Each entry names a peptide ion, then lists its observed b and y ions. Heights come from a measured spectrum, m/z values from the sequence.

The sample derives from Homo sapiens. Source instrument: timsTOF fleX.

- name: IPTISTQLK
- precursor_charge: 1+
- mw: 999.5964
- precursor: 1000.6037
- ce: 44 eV
425.276 | 12 b4
489.303 | 79 y4
576.335 | 90 y5
689.419 | 47 y6
741.414 | 67 b7
854.498 | 15 b8
887.520 | 100 y8
$$$$

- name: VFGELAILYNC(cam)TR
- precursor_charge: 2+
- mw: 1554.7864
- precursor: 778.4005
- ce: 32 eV
433.208 | 65 b4
436.197 | 77 y3
546.292 | 75 b5
550.240 | 57 y4
617.329 | 48 b6
713.304 | 100 y5
730.413 | 63 b7
826.388 | 28 y6
843.497 | 78 b8
939.472 | 65 y7
1010.509 | 28 y8
1123.593 | 76 y9
1280.634 | 10 b11
$$$$

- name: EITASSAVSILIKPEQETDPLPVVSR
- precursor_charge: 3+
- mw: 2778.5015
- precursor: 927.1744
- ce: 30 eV
415.219 | 66 b4
660.320 | 17 b7
759.388 | 53 b8
767.477 | 10 y7
797.925 | 68 y14²⁺
854.467 | 100 y15²⁺
898.986 | 46 b17²⁺
911.009 | 88 y16²⁺
949.509 | 43 b18²⁺
967.552 | 64 y17²⁺
1007.023 | 46 b19²⁺
1112.595 | 49 y10
1240.653 | 33 y11
$$$$

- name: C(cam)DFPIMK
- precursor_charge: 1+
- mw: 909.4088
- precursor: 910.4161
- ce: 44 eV
423.133 | 34 b3
488.290 | 73 y4
633.270 | 59 b5
635.359 | 100 y5
764.311 | 10 b6
$$$$

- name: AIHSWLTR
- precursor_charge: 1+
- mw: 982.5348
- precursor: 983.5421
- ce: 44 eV
322.187 | 75 b3
389.251 | 96 y3
708.383 | 24 b6
809.430 | 100 b7
912.505 | 10 y7
$$$$

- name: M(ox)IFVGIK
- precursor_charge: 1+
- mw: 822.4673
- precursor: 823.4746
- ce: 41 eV
260.197 | 23 y2
261.127 | 100 b2
317.218 | 51 y3
408.195 | 95 b3
416.287 | 72 y4
507.264 | 31 b4
563.355 | 19 y5
564.285 | 68 b5
677.369 | 35 b6
$$$$

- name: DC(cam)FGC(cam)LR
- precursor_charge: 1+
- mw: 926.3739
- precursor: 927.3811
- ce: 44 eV
288.203 | 100 y2
480.155 | 15 b4
505.255 | 99 y4
640.185 | 39 b5
753.269 | 16 b6
812.354 | 59 y6
$$$$

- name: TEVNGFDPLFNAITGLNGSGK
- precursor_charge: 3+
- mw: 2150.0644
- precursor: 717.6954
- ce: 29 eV
459.256 | 91 y10²⁺
501.230 | 61 b5
575.315 | 95 y6
825.928 | 100 y16²⁺
846.468 | 63 y9
911.460 | 48 y18²⁺
917.505 | 12 y10
$$$$

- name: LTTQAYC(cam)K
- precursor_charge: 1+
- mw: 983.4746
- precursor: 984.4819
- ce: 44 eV
444.245 | 100 b4
470.207 | 67 y3
541.244 | 72 y4
669.302 | 100 y5
770.350 | 49 y6
838.376 | 43 b7
$$$$

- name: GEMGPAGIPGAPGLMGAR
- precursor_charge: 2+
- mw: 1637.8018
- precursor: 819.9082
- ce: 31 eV
303.178 | 45 y3
543.223 | 81 b6
600.245 | 56 b7
701.376 | 57 y7
713.329 | 62 b8
772.413 | 17 y8
926.488 | 100 y10
938.440 | 25 b11
1039.572 | 18 y11
1096.593 | 18 y12
$$$$

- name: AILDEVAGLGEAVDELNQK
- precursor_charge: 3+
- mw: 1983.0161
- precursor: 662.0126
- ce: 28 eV
389.214 | 26 y3
423.222 | 100 y7²⁺
631.341 | 84 y5
641.350 | 12 b6
746.368 | 46 y6
769.409 | 77 b8
786.399 | 12 y15²⁺
845.436 | 78 y7
882.493 | 37 b9
900.455 | 33 y17²⁺
916.473 | 82 y8
939.515 | 71 b10
1102.537 | 79 y10
1139.594 | 57 b12
$$$$

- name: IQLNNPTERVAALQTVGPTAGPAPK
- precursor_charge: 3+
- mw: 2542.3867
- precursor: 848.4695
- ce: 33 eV
654.357 | 93 b12²⁺
738.414 | 100 y8
795.436 | 90 y9
825.452 | 75 b15²⁺
1038.066 | 76 y21²⁺
1066.564 | 24 b9
1066.577 | 59 b21²⁺
1115.103 | 100 b22²⁺
1165.632 | 58 b10
1307.707 | 12 b12
$$$$